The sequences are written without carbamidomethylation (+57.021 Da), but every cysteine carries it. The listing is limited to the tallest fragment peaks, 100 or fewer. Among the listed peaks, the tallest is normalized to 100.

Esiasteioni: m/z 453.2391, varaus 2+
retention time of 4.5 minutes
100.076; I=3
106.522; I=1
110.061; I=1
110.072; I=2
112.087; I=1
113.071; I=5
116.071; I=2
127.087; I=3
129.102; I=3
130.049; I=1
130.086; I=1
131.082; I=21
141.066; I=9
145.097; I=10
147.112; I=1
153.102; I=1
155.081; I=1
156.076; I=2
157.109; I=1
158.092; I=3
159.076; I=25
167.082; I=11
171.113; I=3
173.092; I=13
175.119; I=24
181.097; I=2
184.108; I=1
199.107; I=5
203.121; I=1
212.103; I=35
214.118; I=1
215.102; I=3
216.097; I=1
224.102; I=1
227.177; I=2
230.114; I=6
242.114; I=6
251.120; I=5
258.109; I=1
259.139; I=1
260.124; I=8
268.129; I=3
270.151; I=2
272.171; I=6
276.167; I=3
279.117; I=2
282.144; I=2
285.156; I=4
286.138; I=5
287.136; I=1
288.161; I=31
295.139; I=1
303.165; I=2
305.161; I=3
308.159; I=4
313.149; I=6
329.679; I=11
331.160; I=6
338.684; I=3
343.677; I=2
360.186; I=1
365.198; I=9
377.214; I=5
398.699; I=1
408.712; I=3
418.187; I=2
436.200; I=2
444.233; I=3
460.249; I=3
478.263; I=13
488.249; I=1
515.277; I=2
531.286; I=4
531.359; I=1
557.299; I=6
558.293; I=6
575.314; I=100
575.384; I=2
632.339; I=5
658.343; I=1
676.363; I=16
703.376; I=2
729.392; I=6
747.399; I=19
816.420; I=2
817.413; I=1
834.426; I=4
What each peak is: 575.314 y5, 212.103 b3-H2O, 288.161 y5 2+, 159.076 b2, 175.119 y1, 131.082 a2, 747.399 y7, 676.363 y6, 173.092 int(AT), 478.263 y4, 329.679 y6-H2O 2+, 145.097 int(AT-CO), 365.198 y7-H2O 2+, 141.066 b2-H2O, 260.124 int(SAT), 242.114 int(SAT-H2O), 313.149 b4-H2O, 557.299 y5-H2O, 558.293 y5-NH3, 729.392 y7-H2O, 331.160 b4, 230.114 b3, 377.214 y3, 199.107 int(TP), 834.426 y8, 408.712 y8-H2O 2+, 171.113 int(TP-CO), 158.092 y1-NH3, 338.684 y6 2+, 460.249 y4-H2O, 276.167 y2, 444.233 prec-H2O 2+, 181.097 int(TP-H2O), 303.165 a4, 816.420 y8-H2O, 155.081 int(AT-H2O), 112.087 imm R-NH3, 360.186 y3-NH3, 259.139 y2-NH3, 157.109 y1-H2O
Candidate sequences:
1. ASATPTTTR (prob. 0.99)
Modified residues: none
Calculated monoisotopic mass: 904.4614 Da
Precursor error: +2.5 ppm
Intensity explained: 79%

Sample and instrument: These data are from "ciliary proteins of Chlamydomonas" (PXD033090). Species of origin: Chlamydomonas reinhardtii. The proteins were cleaved with trypsin. Measured on Q Exactive HF (HCD).